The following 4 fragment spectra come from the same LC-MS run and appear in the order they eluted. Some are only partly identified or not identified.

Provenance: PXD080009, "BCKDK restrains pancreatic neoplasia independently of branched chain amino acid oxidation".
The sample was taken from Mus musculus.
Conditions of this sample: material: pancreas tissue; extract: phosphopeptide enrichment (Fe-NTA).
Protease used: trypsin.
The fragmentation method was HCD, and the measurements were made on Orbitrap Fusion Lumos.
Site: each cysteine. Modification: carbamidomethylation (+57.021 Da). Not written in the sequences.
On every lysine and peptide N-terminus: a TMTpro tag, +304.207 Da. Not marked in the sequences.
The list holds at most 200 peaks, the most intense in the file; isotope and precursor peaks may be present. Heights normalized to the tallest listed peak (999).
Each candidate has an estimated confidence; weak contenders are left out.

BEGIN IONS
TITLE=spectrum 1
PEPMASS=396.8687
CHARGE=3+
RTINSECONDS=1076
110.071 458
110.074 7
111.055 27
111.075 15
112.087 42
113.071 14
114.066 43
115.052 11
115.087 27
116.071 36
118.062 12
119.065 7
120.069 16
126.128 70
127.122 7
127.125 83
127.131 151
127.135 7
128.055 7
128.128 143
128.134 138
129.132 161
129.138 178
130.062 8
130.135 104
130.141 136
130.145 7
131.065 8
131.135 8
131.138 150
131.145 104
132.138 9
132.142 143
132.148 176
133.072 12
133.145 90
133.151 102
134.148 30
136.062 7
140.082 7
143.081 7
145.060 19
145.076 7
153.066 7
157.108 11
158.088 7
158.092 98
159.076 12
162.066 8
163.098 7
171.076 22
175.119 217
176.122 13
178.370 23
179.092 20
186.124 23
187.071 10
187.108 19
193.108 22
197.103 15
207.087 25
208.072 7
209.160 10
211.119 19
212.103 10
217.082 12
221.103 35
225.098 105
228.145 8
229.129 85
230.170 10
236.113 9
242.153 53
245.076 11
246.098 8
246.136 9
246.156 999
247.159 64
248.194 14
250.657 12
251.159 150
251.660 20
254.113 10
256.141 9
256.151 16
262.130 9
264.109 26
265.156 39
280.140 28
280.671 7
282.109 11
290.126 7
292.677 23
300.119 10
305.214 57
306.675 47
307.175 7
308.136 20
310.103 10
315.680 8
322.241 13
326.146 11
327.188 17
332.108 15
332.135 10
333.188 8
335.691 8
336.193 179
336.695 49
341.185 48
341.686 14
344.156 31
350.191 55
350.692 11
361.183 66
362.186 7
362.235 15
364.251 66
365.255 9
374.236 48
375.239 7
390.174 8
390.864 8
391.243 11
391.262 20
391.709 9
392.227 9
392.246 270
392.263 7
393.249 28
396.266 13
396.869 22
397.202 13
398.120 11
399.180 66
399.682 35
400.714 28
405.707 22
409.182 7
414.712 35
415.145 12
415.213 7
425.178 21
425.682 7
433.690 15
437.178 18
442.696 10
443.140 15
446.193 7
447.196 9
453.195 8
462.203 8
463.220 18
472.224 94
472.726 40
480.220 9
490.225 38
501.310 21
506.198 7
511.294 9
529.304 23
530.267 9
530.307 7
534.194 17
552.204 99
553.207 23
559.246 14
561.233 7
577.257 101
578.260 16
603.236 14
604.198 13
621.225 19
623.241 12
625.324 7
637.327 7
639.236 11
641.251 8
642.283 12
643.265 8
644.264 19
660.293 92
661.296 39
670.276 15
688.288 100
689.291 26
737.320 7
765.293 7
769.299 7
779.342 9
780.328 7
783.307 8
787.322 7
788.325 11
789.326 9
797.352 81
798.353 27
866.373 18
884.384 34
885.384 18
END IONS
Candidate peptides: {"SHT[Dehydrated]SEDAR": "90%"}
Molecular formula: C42[13C]7H78N14[15N]2O18
Precursor mass error: -1.1 ppm
Bond coverage: 7 of 7
Labelled peaks:
ion	m/z
y2	246.16
imm(H)	110.07
b1	392.25
y1	175.12
tag reporter	129.14
tag reporter	132.15
tag reporter	129.13
tag reporter	127.13
tag reporter	131.14
tag reporter	132.14
tag reporter	128.13
tag reporter	128.13
tag reporter	130.14
tag reporter	130.14
tag reporter	131.15
tag reporter	133.15
y5	577.26
y1-NH3	158.09
b6 2+	472.22
y6	660.29
tag reporter	133.15
y2-NH3	229.13
tag reporter	127.13
y7	797.35
tag reporter	126.13
y7 2+	399.18
a1	364.25
y3	361.18
y2 13C	247.16
cleaved tag	305.21
b4 2+	350.19
b4-H2O 2+	341.19
b3 2+	306.68
imm(R-NH3)	112.09
b6 2+ 13C	472.73
y6 13C	661.30
b2 2+	265.16
y4	490.23
internal HT[Dehydrated]	221.10
y7 2+ 13C	399.68
b5 2+	414.71
y3-NH3	344.16
tag reporter	134.15
b1 13C	393.25
y7 13C	798.35
b2	529.30
precursor 3+	396.87
internal T[Dehydrated]S	171.08
internal HT[Dehydrated]-CO	193.11
b5-H2O 2+	405.71
a2	501.31
internal HT[Dehydrated]S	308.14
b6-H2O 2+	463.22
internal HT[Dehydrated]SE	437.18
y5 13C	578.26
b2-H2O 2+	256.15
internal SED	332.11
imm(H) 13C	111.08
b4-H2O 2+ 13C	341.69
y5-H2O	559.25
y1 13C	176.12
precursor 3+ 13C	397.20
internal DA-CO	159.08
internal T[Dehydrated]SED	415.15
y6-H2O	642.28
internal SE	217.08
internal T[Dehydrated]SE-H2O	282.11
internal ED	245.08
y1-H2O	157.11
b4 2+ 13C	350.69
internal DA	187.07
internal T[Dehydrated]SE	300.12
y7-H2O	779.34
b2-H2O	511.29
a1 13C	365.26
tag reporter	132.14
y2-H2O	228.15
y7-H2O 2+	390.17
tag reporter	131.14
y6-NH3	643.27
precursor-H2O 3+	390.86
b5 2+ 13C	415.21
internal HT[Dehydrated]S-H2O	290.13
y3 13C	362.19
tag reporter	130.15
y7-NH3	780.33
tag reporter	127.12
internal T[Dehydrated]S-CO	143.08
b3 2+ 13C	307.18
tag reporter	127.14
b2 13C	530.31
internal T[Dehydrated]S-H2O	153.07

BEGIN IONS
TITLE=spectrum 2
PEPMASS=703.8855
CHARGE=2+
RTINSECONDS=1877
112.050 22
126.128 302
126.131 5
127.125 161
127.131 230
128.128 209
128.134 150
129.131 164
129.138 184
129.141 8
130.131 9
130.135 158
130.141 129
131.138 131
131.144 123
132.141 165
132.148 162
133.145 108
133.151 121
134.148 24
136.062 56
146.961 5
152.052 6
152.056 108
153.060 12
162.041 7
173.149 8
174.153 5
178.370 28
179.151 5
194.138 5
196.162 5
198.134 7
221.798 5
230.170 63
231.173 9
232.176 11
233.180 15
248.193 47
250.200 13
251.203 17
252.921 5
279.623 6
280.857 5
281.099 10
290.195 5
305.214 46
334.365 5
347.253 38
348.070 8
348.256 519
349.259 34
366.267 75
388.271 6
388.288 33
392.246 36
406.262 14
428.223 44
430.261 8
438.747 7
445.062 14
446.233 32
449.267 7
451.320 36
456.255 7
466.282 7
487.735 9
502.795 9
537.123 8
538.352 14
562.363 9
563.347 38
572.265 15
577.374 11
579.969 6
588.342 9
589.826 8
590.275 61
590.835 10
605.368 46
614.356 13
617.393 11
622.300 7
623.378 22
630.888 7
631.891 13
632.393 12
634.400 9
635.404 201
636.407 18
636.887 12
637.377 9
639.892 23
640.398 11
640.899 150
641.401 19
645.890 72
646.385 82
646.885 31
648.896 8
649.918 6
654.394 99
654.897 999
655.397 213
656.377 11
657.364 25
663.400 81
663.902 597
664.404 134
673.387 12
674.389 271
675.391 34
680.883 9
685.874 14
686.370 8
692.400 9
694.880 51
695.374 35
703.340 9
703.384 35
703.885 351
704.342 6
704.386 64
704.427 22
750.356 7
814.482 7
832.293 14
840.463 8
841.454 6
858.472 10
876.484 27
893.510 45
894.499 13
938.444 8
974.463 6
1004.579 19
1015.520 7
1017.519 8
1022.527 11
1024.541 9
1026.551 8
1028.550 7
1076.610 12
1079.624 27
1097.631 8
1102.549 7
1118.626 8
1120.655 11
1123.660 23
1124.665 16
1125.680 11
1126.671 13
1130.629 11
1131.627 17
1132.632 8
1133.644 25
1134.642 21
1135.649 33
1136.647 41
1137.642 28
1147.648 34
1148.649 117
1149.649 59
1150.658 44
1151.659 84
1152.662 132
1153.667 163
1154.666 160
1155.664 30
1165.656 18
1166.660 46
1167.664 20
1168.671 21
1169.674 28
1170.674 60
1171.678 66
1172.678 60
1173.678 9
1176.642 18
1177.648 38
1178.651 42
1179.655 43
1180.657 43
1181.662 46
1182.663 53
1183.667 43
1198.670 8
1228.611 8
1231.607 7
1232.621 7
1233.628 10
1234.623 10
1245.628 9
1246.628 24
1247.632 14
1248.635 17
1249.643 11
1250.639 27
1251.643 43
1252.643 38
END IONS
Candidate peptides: {"SGRS[Phospho]PSK": "45%", "anything else": "55%"}
Labelled peaks:
ion	m/z
precursor-H3PO4 2+	654.90
precursor 2+	703.89
tag reporter	126.13
b4-H3PO4	674.39
tag reporter	127.13
precursor-H3PO4 2+ 13C	655.40
tag reporter	128.13
y3	635.40
tag reporter	129.14
tag reporter	132.14
tag reporter	129.13
tag reporter	132.15
tag reporter	127.13
tag reporter	130.14
tag reporter	128.13
tag reporter	131.14
tag reporter	130.14
tag reporter	131.14
tag reporter	133.15
tag reporter	133.15
precursor 2+ 13C	704.39
precursor-H2O 2+	694.88
cleaved tag	305.21
b3	605.37
b1	392.25
y1	451.32
b4-H3PO4 13C	675.39
tag reporter	134.15
y3 13C	636.41
y2	538.35
a3	577.37
y3-H2O	617.39
b6-H3PO4	858.47
tag reporter	130.13
b3-NH3	588.34
b6-H2O	938.44
tag reporter	129.14
y6	1015.52
b2	449.27
tag reporter	126.13

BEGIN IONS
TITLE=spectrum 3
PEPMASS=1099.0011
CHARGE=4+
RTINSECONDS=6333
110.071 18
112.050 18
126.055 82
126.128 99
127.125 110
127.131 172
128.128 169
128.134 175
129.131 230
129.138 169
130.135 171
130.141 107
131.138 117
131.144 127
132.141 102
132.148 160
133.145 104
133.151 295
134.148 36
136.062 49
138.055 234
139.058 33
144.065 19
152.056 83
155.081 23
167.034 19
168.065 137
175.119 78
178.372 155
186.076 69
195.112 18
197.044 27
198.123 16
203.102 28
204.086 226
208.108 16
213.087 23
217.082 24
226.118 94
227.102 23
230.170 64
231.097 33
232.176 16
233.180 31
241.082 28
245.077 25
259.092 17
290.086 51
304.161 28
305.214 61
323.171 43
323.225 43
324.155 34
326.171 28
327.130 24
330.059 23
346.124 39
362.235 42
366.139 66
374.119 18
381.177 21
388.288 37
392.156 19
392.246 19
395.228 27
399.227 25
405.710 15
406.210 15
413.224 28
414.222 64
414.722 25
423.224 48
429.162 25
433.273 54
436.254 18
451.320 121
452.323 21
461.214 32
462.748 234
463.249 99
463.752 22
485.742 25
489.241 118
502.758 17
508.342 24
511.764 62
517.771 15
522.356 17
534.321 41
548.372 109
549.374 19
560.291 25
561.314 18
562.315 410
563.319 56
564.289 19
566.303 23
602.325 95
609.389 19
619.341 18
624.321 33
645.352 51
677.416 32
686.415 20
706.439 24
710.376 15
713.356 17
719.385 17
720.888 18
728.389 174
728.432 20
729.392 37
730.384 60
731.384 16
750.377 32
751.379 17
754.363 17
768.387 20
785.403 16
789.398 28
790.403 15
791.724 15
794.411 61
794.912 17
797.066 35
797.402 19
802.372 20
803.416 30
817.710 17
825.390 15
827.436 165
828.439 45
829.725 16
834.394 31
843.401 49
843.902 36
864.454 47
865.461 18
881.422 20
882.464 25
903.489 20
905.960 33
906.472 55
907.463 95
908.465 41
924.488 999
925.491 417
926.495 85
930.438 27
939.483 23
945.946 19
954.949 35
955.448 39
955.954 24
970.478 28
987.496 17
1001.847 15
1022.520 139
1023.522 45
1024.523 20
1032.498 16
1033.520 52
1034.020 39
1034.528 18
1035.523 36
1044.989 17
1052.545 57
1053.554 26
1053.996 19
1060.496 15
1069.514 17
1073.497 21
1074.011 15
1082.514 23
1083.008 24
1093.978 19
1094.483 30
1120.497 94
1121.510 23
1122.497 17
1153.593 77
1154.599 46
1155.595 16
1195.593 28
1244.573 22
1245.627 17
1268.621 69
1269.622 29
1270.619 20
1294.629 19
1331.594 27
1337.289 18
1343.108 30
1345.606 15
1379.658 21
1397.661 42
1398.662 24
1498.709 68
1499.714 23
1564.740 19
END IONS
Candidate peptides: {"GAEPS[Phospho]PGGT[Phospho]PQPSRPGS[Phospho]PTGPPEVITEDTQPPQLGQER": "80%", "GAEPS[Phospho]PGGT[Phospho]PQPSRPGSPT[Phospho]GPPEVITEDTQPPQLGQER": "10%", "GAEPS[Phospho]PGGTPQPS[Phospho]RPGS[Phospho]PTGPPEVITEDTQPPQLGQER": "5%"}
Same sequence; the site is what is uncertain.
Labelled peaks for the leading candidate:
ion	m/z
y8	924.49
y8 13C	925.49
b3	562.32
tag reporter	133.15
y8 2+	462.75
tag reporter	129.13
tag reporter	128.13
b5-H3PO4	728.39
tag reporter	127.13
tag reporter	130.14
tag reporter	129.14
tag reporter	128.13
y7	827.44
tag reporter	132.15
tag reporter	131.14
y4	489.24
tag reporter	131.14
tag reporter	127.13
tag reporter	130.14
tag reporter	133.15
tag reporter	132.14
y8 2+ 13C	463.25
tag reporter	126.13
y8-NH3	907.46
y5	602.33
b9-H3PO4	1120.50
internal PQ	226.12
y8 13C2	926.50
y1	175.12
y10	1153.59
y11	1268.62
y13	1498.71
y7 2+	414.22
cleaved tag	305.21
y6	730.38
y9	1052.55
b3 13C	563.32
y8-H2O	906.47
b2	433.27
b14-H3PO4 2+	843.40
internal PPEV	423.22
y10 13C	1154.60
y7 13C	828.44
internal PQP	323.17
b1	362.24
y12	1397.66
a3	534.32
y8-NH3 13C	908.47
internal TED	346.12
b5-H3PO4 13C	729.39
b14-H3PO4 2+ 13C	843.90
y9-NH3	1035.52
tag reporter	134.15
internal PPE	324.16
internal TE	231.10
y11 13C	1269.62
internal TE-CO	203.10
y2	304.16
internal PEV	326.17
y9 13C	1053.55
b7-H3PO4	882.46
internal ED	245.08
y7 2+ 13C	414.72
y12 13C	1398.66
internal DT	217.08
y13 13C	1499.71
internal PG	155.08
internal TE-H2O	213.09
internal PQPSR	566.30
internal EP	227.10
b8-H3PO4	939.48
b9-H3PO4 13C	1121.51
y8 2+ 13C2	463.75
internal GPPE	381.18
y12-H2O	1379.66
y11 13C2	1270.62
internal PPQL	436.25
internal PP	195.11
y6-NH3	713.36
y10 13C2	1155.60
internal PQ-CO	198.12
y6 13C	731.38
y7-NH3 2+	405.71
y9-H2O 2+	517.77
y7-NH3 2+ 13C	406.21
b11-H3PO4	1345.61

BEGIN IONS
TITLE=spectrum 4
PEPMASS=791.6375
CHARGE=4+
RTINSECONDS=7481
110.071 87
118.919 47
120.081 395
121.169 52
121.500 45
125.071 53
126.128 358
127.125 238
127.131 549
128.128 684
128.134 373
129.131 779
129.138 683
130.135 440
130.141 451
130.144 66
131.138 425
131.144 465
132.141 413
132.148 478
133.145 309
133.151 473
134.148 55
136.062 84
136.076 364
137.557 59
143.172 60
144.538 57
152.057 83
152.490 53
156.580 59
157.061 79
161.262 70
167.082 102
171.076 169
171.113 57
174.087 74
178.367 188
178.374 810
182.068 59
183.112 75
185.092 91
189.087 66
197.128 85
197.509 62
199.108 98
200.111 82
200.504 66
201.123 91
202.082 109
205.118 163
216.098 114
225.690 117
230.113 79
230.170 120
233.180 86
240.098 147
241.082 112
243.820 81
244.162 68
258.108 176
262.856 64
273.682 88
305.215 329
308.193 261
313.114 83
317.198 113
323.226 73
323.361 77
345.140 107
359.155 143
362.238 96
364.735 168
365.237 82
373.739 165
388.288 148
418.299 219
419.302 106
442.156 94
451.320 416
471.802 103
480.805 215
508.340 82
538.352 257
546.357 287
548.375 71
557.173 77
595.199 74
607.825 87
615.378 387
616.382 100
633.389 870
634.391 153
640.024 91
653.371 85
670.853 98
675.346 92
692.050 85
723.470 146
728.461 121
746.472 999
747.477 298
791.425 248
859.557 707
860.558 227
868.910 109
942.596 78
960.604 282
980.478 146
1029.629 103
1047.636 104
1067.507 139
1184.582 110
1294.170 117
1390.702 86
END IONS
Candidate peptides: {"LQSLLTSQENS[Phospho]STTSPARN[Deamidated]SLTQEVS": "35%", "LQSLLTSQEN[Deamidated]S[Phospho]STTSPARNSLTQEVS": "30%", "LQSLLTSQENS[Phospho]STTSPARNSLTQ[Deamidated]EVS": "10%", "LQSLLTSQ[Deamidated]ENS[Phospho]STTSPARNSLTQEVS": "5%", "anything else": "20%"}
Labelled peaks for the leading candidate:
ion	m/z
b4	746.47
b3	633.39
tag reporter	129.13
b5	859.56
tag reporter	128.13
tag reporter	129.14
tag reporter	127.13
tag reporter	132.15
tag reporter	133.15
tag reporter	131.14
tag reporter	130.14
tag reporter	130.14
tag reporter	131.14
tag reporter	132.14
b3-H2O	615.38
tag reporter	128.13
tag reporter	126.13
cleaved tag	305.22
tag reporter	133.15
b4 13C	747.48
b2	546.36
b6	960.60
tag reporter	127.13
b5 13C	860.56
b1	418.30
y2	205.12
b3 13C	634.39
internal TQE	359.16
b4-H2O	728.46
y11-H2O	1184.58
internal SQE	345.14
b1 13C	419.30
b7	1047.64
b7-H2O	1029.63
b3-H2O 13C	616.38
b6-H2O	942.60
tag reporter	130.14
tag reporter	134.15